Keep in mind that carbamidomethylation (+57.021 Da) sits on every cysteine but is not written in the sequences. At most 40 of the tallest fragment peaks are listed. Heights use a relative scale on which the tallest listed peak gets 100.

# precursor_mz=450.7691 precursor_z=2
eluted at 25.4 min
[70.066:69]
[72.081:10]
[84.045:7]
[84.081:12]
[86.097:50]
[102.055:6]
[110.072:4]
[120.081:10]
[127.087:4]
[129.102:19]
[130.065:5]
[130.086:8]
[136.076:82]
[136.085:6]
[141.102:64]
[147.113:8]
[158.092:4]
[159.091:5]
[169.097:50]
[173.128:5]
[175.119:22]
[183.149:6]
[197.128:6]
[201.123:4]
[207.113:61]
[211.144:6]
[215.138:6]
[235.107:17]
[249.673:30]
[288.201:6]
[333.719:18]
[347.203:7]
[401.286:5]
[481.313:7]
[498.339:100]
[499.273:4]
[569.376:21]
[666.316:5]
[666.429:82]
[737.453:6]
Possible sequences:
- YAPAPLLR (99%)
PTMs: none
Chemical formula: C43H69N11O10
Monoisotopic mass: 899.5229 Da
Error: +0.8 ppm
Matched intensity: 83%
Bonds covered: 6 of 7
Protein: 3-hydroxybutyryl-CoA dehydrogenase (HMP0721_1665, E6MHW0)
Residues: 253-260
Organism: Pseudoramibacter alactolyticus
Precursor neutral mass: 899.524 Da
Order taken from the database: Y1-A2
Peak annotations:
[70.066:69] = imm P
[72.081:10] = unassigned
[84.045:7] = unassigned
[84.081:12] = unassigned
[86.097:50] = imm L/I
[102.055:6] = unassigned
[110.072:4] = unassigned
[120.081:10] = unassigned
[127.087:4] = unassigned
[129.102:19] = unassigned
[130.065:5] = unassigned
[130.086:8] = unassigned
[136.076:82] = imm Y
[136.085:6] = unassigned
[141.102:64] = int. AP-CO
[147.113:8] = unassigned
[158.092:4] = y1-NH3
[159.091:5] = unassigned
[169.097:50] = int. AP
[173.128:5] = unassigned
[175.119:22] = y1
[183.149:6] = int. PL-CO
[197.128:6] = unassigned
[201.123:4] = unassigned
[207.113:61] = a2
[211.144:6] = int. PL
[215.138:6] = unassigned
[235.107:17] = b2
[249.673:30] = y4²⁺
[288.201:6] = y2
[333.719:18] = y6²⁺
[347.203:7] = unassigned
[401.286:5] = y3
[481.313:7] = y4-NH3
[498.339:100] = y4
[499.273:4] = unassigned
[569.376:21] = y5
[666.316:5] = unassigned
[666.429:82] = y6
[737.453:6] = unassigned

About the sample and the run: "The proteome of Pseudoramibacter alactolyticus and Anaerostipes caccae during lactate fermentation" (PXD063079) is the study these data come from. The study's record names Anaerostipes caccae and Pseudoramibacter alactolyticus. Proteomics of the chain-elongating bacteria Pseudoramibacter alactolyticus and Anaerostipes caccae grown on lactate with added acetate. For P. alactolyticus, the effect of leaving out acetate on the soluble proteome was also tested by comparing cultures grown on lactate with and without acetate. The sample: material: cells; time: mid-exponential phase. For digestion, trypsin was used. MS instrument: Q Exactive | fragmentation: HCD.